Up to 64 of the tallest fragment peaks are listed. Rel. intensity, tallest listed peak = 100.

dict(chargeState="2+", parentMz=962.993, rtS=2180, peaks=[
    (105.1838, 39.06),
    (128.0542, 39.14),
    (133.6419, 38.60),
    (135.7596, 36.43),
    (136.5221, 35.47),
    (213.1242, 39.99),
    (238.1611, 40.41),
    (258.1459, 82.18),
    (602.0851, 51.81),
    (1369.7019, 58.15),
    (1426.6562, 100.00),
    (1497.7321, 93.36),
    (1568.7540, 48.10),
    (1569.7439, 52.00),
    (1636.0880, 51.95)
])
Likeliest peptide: SAVVAAGGGSSGQVTSNGSIGR(+6.02) [about even]
Annotated peaks: y2 238.1611, y15 1369.7019, y17 1497.7321, y18 1568.7540, b3 258.1459, y18 isotope 1569.7439

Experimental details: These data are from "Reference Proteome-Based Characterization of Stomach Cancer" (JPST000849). Organism: Homo sapiens. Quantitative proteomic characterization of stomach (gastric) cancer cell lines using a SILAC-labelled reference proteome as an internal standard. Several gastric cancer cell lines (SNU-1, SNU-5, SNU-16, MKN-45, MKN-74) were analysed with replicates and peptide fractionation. Conditions of this sample: strain: SNU-1; material: cells; health: stomach cancer; fraction: fraction 7. The digesting enzyme was trypsin. Data were collected with HCD fragmentation on Q Exactive.